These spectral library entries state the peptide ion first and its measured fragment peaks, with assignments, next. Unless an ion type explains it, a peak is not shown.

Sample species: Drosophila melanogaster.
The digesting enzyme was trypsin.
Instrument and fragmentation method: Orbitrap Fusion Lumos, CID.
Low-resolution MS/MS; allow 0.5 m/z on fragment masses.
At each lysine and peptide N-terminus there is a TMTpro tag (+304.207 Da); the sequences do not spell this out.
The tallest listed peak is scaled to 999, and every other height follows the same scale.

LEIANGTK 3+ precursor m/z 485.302
353.23 32 y4-H2O++
366.32 35 b4++
451.44 132 y1
452.37 19 y1 isotope
479.40 999 p-H2O+++
502.45 79 b7++
609.39 21 y3
660.40 31 b3
731.45 27 b4
Assignment confidence: firm

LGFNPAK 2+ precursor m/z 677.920
390.38 136 a1
418.30 444 b1
451.29 324 y1
452.25 45 y1 isotope
475.31 168 b2
522.40 48 y2
619.46 999 y3
620.33 142 y3 isotope
622.41 415 b3
669.17 777 p-H2O++
733.56 445 y4
734.53 43 y4 isotope
736.47 840 b4
737.45 118 b4 isotope
833.64 59 b5
880.52 105 y5
904.61 226 b6
937.64 711 y6
938.56 55 y6 isotope
Assignment confidence: firm

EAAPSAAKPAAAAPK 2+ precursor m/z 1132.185
434.33 164 b1
451.30 63 y1
505.29 203 b2
548.46 999 y2
576.36 391 b3
577.19 141 b3 isotope
619.38 151 y3
690.53 83 y4
761.51 155 y5
831.62 182 b6
844.73 309 y12++
902.58 134 b7
903.61 78 b7 isotope
929.59 827 y7
930.59 559 y7 isotope
1306.76 98 a8
1334.77 944 b8
1432.96 127 y9
1502.68 63 b10
1503.87 229 y10
1505.05 138 y10 isotope
1573.85 152 b11
1626.94 67 b12-H2O
1644.87 85 b12
1687.93 165 y12
1715.90 365 b13
1759.10 89 y13
1759.97 90 y13 isotope
Assignment confidence: firm

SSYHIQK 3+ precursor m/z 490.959
290.23 22 y2++
346.89 71 y3++
390.29 999 b4++
415.38 60 y4++
446.92 309 b5++
451.30 273 y1
452.33 30 y1 isotope
479.21 30 b2
485.20 103 p-H2O+++
510.91 165 b6++
561.37 56 y2-H2O
562.38 158 y2-NH3
563.36 21 y2-NH3 isotope
579.39 470 y2
580.35 68 y2 isotope
624.31 24 b3-H2O
642.38 311 b3
643.40 67 b3 isotope
692.47 178 y3
693.43 28 y3 isotope
779.34 151 b4
780.33 31 b4 isotope
892.50 12 b5
Assignment confidence: good